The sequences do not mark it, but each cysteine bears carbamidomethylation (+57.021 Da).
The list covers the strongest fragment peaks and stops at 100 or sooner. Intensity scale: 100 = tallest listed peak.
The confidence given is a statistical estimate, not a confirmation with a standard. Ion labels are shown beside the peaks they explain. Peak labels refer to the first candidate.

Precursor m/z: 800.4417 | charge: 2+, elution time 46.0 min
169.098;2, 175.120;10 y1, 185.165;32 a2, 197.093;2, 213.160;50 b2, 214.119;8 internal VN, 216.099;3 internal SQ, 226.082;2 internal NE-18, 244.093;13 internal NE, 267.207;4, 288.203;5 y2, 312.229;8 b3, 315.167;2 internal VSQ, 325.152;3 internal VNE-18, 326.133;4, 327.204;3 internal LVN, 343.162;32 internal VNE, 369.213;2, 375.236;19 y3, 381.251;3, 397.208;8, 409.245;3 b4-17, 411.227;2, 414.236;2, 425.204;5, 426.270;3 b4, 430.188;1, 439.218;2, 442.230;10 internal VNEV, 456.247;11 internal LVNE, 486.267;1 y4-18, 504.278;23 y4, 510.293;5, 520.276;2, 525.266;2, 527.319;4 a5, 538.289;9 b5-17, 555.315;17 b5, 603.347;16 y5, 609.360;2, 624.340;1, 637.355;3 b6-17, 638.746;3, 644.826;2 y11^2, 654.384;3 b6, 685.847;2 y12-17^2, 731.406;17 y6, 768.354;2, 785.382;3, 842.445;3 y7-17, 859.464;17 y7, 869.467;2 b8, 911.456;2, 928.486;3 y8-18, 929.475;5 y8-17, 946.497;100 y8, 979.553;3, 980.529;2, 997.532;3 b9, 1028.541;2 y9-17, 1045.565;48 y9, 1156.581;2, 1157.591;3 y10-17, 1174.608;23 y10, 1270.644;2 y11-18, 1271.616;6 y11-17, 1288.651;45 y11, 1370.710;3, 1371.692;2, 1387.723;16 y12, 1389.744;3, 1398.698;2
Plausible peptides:
- VLVNEVSQQVESLR (99%)
Molecular formula: C68H118N20O24; Bond coverage: 12 of 13; Taxon: Homo sapiens; Stretches of unproven order: V1-L2

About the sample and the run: Material from Homo sapiens was analysed. Fragmented by HCD.